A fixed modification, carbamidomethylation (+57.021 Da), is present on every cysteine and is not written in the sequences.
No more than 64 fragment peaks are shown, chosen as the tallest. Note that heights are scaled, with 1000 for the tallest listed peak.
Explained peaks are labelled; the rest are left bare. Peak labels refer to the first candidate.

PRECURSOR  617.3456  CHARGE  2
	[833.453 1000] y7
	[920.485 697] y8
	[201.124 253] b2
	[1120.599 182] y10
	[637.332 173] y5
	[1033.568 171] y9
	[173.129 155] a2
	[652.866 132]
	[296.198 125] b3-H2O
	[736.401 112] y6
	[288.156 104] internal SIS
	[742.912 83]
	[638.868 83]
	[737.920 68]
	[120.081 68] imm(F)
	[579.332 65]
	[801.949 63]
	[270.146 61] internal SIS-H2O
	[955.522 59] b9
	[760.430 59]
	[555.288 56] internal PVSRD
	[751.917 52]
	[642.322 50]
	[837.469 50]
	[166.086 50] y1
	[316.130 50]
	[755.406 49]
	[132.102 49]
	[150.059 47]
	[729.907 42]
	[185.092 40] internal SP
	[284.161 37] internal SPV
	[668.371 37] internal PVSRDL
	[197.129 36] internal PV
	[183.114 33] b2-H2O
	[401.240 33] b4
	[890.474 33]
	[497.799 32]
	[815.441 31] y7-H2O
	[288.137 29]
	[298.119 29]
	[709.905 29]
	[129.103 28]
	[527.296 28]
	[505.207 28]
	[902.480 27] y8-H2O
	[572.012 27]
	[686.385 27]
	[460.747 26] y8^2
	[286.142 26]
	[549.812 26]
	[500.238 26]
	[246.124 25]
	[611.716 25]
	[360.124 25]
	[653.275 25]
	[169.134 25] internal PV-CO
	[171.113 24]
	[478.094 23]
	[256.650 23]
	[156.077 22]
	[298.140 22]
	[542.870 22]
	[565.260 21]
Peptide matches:
1) LSISPVSRDLF	0.99
Mods: none | Share of listed intensity explained: 70% | Bonds covered: 8 of 10 | Observed mass: 1232.677 Da

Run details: This one is from Caenorhabditis elegans. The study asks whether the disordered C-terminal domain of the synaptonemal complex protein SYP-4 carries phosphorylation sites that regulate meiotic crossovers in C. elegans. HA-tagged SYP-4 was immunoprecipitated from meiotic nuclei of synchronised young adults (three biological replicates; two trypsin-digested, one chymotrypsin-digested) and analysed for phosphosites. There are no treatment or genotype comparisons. Sample conditions: strain: syp-4::ha(ie29); gfp::cosa-1(meIs8); genotype: HA-tagged SYP-4, GFP-tagged COSA-1; material: meiotic nuclei from germline; time: young adult (48 hours after L1); medium: peptone-enriched nematode growth medium with E. coli OP50; treatment: bait: anti-HA antibody (SYP-4::HA); extract: anti-HA immunoprecipitation, in-gel digestion. Cleaved with chymotrypsin.